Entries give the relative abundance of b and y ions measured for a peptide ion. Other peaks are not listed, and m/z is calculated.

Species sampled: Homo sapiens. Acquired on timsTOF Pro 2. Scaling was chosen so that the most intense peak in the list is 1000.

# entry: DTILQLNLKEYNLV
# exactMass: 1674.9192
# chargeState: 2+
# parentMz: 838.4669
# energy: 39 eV
330.166(293) "b3"
443.250(200) "b4"
571.309(1000) "b5"
637.319(800) "y5"
684.393(307) "b6"
765.414(360) "y6"
798.436(894) "b7"
992.541(360) "y8"
1105.625(613) "y9"
1233.684(133) "y10"
1331.721(733) "b11"
1346.768(133) "y11"

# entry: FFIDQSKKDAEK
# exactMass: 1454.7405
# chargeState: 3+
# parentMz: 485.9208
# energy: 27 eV
295.144(117) "b2"
467.254(426) "y8++"
524.767(309) "y9++"
555.285(681) "b9++"
581.309(1000) "y10++"
590.314(660) "y5"
651.314(106) "b5"
654.843(798) "y11++"
718.409(117) "y6"
805.441(106) "y7"

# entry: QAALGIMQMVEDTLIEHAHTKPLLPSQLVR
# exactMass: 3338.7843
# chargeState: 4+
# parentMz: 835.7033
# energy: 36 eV
384.224(296) "b4"
554.330(81) "b6"
575.869(400) "y10++"
626.393(244) "y11++"
699.415(237) "y6"
798.970(1000) "y14++"
813.429(363) "b8"
925.583(296) "y8"
976.576(230) "y17++"
1022.636(81) "y9"
1027.099(348) "y18++"
1084.613(74) "y19++"
1149.134(74) "y20++"
1198.668(563) "y21++"
1287.607(81) "b12"
1328.218(156) "y23++"

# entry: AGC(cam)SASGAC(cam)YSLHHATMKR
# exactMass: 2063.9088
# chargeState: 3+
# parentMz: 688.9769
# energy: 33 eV
289.096(345) "b3"
376.129(512) "b4"
440.732(440) "y7++"
447.166(464) "b5"
534.198(357) "b6"
540.790(655) "y9++"
606.339(988) "y5"
622.322(322) "y10++"
662.256(131) "b8"
702.337(607) "y11++"
737.856(286) "y12++"
743.398(119) "y6"
766.366(345) "y13++"
809.883(845) "y14++"
845.401(393) "y15++"
880.457(1000) "y7"
888.917(1000) "y16++"
993.541(774) "y8"
997.443(821) "y18++"
1080.573(393) "y9"

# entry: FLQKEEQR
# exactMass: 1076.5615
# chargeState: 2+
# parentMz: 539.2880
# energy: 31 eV
303.178(209) "y2"
432.220(172) "y3"
517.313(224) "b4"
561.263(1000) "y4"
689.358(507) "y5"
817.416(299) "y6"
930.500(388) "y7"

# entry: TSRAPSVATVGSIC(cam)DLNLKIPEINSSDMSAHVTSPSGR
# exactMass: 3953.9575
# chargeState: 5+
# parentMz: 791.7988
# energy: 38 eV
416.225(345) "y4"
420.720(879) "y8++"
436.235(1000) "b9++"
565.275(672) "y11++"
600.310(362) "b6"
614.338(466) "b13++"
666.304(586) "y13++"
699.378(914) "b7"
709.820(190) "y14++"
766.842(379) "y15++"
770.416(862) "b8"
911.469(172) "y9"
970.532(983) "b10"
992.973(362) "y19++"
1114.585(448) "b12"
1645.760(241) "y16"

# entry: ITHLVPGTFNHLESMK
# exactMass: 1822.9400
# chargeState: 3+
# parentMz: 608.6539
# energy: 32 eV
352.198(1000) "b3"
365.185(223) "y3"
372.689(447) "y6++"
410.240(699) "b8++"
465.282(456) "b4"
483.774(806) "b9++"
494.228(631) "y4"
503.245(427) "y8++"
553.769(563) "y9++"
564.350(223) "b5"
582.279(534) "y10++"
607.312(573) "y5"
609.325(602) "b11++"
630.806(563) "y11++"
680.340(97) "y12++"
718.425(543) "b7"
736.882(485) "y13++"
744.371(447) "y6"
858.414(107) "y7"
1005.482(340) "y8"
1106.530(485) "y9"
1163.551(359) "y10"
1260.604(223) "y11"

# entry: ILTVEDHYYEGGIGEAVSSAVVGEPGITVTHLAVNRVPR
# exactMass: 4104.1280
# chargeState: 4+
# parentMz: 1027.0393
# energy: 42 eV
227.175(368) "b2"
556.334(160) "b5"
660.809(113) "b11++"
681.902(48) "y12++"
689.320(95) "b12++"
738.444(238) "y13++"
745.862(251) "b13++"
766.955(225) "y14++"
774.372(216) "b14++"
815.481(615) "y15++"
838.894(247) "b15++"
874.412(450) "b16++"
880.002(398) "y16++"
908.513(1000) "y17++"
923.947(48) "b17++"
958.047(675) "y18++"
967.463(61) "b18++"
971.483(139) "b8"
1007.581(381) "y19++"
1010.979(117) "b19++"
1043.100(398) "y20++"
1046.497(203) "b20++"
1086.616(312) "y21++"
1096.031(290) "b21++"
1130.132(480) "y22++"
1134.547(48) "b9"
1145.566(165) "b22++"
1174.076(48) "b23++"
1179.666(95) "y23++"
1215.185(165) "y24++"
1263.589(43) "b10"
1279.706(398) "y25++"
1308.217(368) "y26++"
1320.611(95) "b11"
1377.632(277) "b12"
1490.716(95) "b13"
1547.738(139) "b14"
1676.780(48) "b15"